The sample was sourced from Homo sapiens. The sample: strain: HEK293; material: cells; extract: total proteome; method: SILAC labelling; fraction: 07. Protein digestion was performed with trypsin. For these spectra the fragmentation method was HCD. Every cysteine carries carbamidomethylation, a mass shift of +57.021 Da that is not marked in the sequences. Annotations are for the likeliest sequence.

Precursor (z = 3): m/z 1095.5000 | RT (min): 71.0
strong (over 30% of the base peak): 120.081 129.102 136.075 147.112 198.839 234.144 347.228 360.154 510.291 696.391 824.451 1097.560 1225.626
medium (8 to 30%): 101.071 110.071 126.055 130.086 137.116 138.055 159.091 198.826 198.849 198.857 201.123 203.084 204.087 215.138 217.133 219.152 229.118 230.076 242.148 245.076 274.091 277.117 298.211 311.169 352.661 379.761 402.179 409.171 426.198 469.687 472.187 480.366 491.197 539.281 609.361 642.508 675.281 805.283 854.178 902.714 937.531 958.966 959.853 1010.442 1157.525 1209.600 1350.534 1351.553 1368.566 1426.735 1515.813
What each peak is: 147.112 [y1], 234.144 [y2], 347.228 [y3], 510.291 [y4], 609.361 [y5], 696.391 [y6], 824.451 [y7], 937.531 [y8], 1097.560 [y9], 1225.626 [y10], 203.084 [b2], 1368.566 [b12], 129.102 [y1-18], 130.086 [y1-17], 1350.534 [b12-18], 201.123 [internal-SI], 215.138 [internal-LT], 242.148 [internal-IQ], 245.076 [internal-ED], 277.117 [internal-FE], 360.154 [internal-PFD], 402.179 [internal-IQC], 491.197 [internal-PFDM], 101.071 [immonium Q], 120.081 [immonium F], 136.075 [immonium Y]
Leading candidate: AMFESQSEDELTPFDMSIQCIQSVYISK with an M+1 precursor
Confidence: good, 90%
Molecular formula: C142H219N33O50S3; Calculated monoisotopic mass: 3282.4771 Da; Intensity explained: 62%; Protein match: X-ray repair cross-complementing protein 6 (XRCC6, P12956); Residues: 47-74; Taxon: Homo sapiens; Measured neutral mass: 3283.478 Da (M+1 peak); Order not fixed by the main ion series: A1-M2, F3-T12, P13-I18